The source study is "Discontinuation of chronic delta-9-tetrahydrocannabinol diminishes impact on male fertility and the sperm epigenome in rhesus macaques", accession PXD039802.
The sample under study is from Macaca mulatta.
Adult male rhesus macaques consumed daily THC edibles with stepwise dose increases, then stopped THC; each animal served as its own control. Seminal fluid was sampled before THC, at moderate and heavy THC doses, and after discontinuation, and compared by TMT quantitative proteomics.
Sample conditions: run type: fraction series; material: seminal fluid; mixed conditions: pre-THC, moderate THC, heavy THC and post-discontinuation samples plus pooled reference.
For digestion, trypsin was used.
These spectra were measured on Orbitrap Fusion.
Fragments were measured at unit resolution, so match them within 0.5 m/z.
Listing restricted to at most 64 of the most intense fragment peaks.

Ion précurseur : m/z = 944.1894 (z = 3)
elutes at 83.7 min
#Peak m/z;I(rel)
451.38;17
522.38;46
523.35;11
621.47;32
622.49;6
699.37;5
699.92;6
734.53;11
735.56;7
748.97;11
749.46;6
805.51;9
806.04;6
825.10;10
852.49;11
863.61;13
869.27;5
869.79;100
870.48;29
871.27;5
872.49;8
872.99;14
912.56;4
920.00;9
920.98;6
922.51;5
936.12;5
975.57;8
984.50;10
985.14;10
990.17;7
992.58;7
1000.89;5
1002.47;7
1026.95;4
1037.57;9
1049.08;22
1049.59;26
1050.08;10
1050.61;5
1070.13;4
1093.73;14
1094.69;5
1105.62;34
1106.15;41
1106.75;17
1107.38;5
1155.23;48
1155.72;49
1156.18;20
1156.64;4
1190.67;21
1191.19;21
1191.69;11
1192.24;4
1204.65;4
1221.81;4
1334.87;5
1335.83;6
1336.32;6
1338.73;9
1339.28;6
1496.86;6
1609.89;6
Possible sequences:
1. [+304.2071]-RTQGGSQTNYVLQTEELVAK[+304.2071]: 99%
Mods: a TMTpro tag on the N-terminus and a TMTpro tag on K20 | Formula: C110[13C]14H206N30[15N]4O40 | Monoisotopic mass: 2829.5482 Da | Bonds covered: 10 of 19 | Measured neutral mass: 2829.546 Da | Specificity: one end was not made by the enzyme | Residues whose order the peaks leave open: R1-Y10
Ions assigned:
451.38 → y1
522.38 → y2
621.47 → y3
734.53 → y4
863.61 → y5
992.58 → y6
1093.73 → y7
1221.81 → y8
1334.87 → y9
699.37 → b10^2+
1496.86 → b11
748.97 → b11^2+
1609.89 → b12
805.51 → b12^2+
869.79 → b13^2+
920.00 → b14^2+
984.50 → b15^2+
1049.08 → b16^2+
1105.62 → b17^2+
1155.23 → b18^2+
1190.67 → b19^2+
1204.65 → y8-NH3
1002.47 → b7-NH3
975.57 → y6-NH3 or b15-H2O^2+
523.35 → y2 M+1
622.49 → y3 M+1
735.56 → y4 M+1
1094.69 → y7 M+1